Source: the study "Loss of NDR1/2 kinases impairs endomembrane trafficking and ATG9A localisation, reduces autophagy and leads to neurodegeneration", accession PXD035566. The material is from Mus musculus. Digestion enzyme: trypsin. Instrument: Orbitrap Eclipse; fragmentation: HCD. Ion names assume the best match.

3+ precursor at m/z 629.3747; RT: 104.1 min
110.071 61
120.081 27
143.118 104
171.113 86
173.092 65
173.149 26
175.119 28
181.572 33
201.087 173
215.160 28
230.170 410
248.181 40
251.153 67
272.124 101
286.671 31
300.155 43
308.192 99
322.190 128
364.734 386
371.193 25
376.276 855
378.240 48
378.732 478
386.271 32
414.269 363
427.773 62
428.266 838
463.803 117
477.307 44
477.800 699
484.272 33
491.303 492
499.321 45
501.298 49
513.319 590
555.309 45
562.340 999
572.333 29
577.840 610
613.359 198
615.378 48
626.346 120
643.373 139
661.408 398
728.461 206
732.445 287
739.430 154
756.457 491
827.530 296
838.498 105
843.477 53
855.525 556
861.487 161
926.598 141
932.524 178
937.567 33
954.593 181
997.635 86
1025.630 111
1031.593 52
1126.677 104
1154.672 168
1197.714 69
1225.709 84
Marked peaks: {"376.276": "y1", "491.303": "y2", "562.340": "y3", "661.408": "y4", "732.445": "y5", "861.487": "y6", "932.524": "y7", "1031.593": "y8", "386.271": "b1", "501.298": "b2", "251.153": "b2++", "572.333": "b3", "286.671": "b3++", "643.373": "b4", "322.190": "b4++", "756.457": "b5", "378.732": "b5++", "855.525": "b6", "428.266": "b6++", "954.593": "b7", "477.800": "b7++", "1025.630": "b8", "513.319": "b8++", "1154.672": "b9", "577.840": "b9++", "1225.709": "b10", "613.359": "b10++", "843.477": "y6-H2O", "484.272": "b2-NH3", "555.309": "b3-NH3", "626.346": "b4-NH3", "739.430": "b5-NH3", "838.498": "b6-NH3", "937.567": "b7-NH3", "615.378": "a4", "728.461": "a5", "827.530": "a6", "926.598": "a7", "997.635": "a8", "1126.677": "a9", "1197.714": "a10", "143.118": "VA-CO internal", "171.113": "VA internal", "173.092": "AE-CO internal", "201.087": "AE internal", "272.124": "AEA internal", "300.155": "VAE internal", "371.193": "DAAL internal", "230.170": "cleaved tag"}
What it could be:
* (tmt)-RDAALVVAEAVADK(tmt) | 99%
Calculated mass: 1885.1039 Da
Mass error: -0.8 ppm
Bonds covered: 13 of 13
From protein: Ran GTPase-activating protein 1 (Rangap1, P46061)
Position in protein: 307-320